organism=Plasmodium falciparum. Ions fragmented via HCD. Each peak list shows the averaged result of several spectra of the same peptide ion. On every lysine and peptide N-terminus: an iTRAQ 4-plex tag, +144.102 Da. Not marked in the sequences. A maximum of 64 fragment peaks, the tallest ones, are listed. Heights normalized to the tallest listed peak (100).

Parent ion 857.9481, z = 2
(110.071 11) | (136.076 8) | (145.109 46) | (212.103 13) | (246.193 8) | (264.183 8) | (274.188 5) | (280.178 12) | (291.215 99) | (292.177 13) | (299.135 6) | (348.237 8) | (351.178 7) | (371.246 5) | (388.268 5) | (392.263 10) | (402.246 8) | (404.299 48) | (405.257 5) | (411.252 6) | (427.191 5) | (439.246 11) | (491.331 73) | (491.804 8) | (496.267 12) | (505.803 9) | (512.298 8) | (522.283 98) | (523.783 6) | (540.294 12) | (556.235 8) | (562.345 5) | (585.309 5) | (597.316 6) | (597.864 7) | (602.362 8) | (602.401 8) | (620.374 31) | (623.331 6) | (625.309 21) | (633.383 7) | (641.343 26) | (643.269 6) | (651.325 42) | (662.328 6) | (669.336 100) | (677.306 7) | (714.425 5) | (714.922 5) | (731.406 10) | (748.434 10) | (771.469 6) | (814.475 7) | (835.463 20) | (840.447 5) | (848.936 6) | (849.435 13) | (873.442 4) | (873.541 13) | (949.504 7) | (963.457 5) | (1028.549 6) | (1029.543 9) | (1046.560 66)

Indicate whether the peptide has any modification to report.
Nope.

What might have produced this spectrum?
FFTEPNSQESLK
Conf.: near certain
Lower-ranked matches: none close

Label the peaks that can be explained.
| m/z | ion |
|---|---|
| 291.22 | y1 |
| 404.30 | y2 |
| 491.33 | y3 |
| 620.37 | y4 |
| 748.43 | y5 |
| 835.46 | y6 |
| 949.50 | y7 |
| 1046.56 | y8 |
| 523.78 | y8^2 |
| 292.18 | b1 |
| 439.25 | b2 |
| 540.29 | b3 |
| 669.34 | b4 |
| 274.19 | y1-NH3 |
| 602.36 | y4-H2O |
| 731.41 | y5-NH3 |
| 1028.55 | y8-H2O |
| 522.28 | b3-H2O |
| 651.33 | b4-H2O |
| 264.18 | a1 |
| 411.25 | a2 |
| 512.30 | a3 |
| 641.34 | a4 |
| 848.94 | precursor-H2O^2 |
| 849.44 | precursor-NH3^2 |
| 212.10 | PN internal |
| 299.14 | PNS internal |
| 427.19 | PNSQ internal |
| 556.24 | PNSQE internal |
| 643.27 | PNSQES internal |
| 145.11 | cleaved tag |

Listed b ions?
b1, b2, b3 and b4.